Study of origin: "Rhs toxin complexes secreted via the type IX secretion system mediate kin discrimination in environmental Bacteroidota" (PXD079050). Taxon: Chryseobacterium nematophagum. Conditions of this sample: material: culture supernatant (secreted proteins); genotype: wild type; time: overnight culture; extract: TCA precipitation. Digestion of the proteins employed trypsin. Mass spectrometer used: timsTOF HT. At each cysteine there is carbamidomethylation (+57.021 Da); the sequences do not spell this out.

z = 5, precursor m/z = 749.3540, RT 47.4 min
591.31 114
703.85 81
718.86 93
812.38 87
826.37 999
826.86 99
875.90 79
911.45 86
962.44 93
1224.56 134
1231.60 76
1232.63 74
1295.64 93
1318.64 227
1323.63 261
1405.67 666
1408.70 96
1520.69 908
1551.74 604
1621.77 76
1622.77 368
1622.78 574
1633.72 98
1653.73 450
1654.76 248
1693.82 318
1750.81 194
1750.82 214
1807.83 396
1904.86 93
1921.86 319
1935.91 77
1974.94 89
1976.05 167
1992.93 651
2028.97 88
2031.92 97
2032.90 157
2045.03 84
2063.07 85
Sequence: KDDLSKFECTVIDAAQNGVMDSSSRPNADDSTLR [0.90]
Modifications: only the fixed ones | Chemical formula: C152H248N46O60S2 | Error: +3.4 ppm | Explained intensity: 76% | Measured neutral mass: 3741.734 Da | Order taken from the database: K1-T10, S24-D29, D30-R34
Assignments: 591.31 y5; 718.86 b12^2; 826.37 y15^2; 875.90 y16^2; 911.45 b16^2; 1224.56 b10; 1231.60 y11; 1295.64 a11; 1318.64 y12; 1323.63 b11; 1405.67 y13; 1520.69 y14; 1551.74 b13; 1622.78 b14; 1633.72 y15-H2O; 1693.82 b15; 1750.81 y16; 1807.83 y17; 1904.86 y18-NH3; 1921.86 y18; 1935.91 b17; 1974.94 b18-H2O; 1992.93 b18; 2031.92 y19-H2O; 2032.90 y19-NH3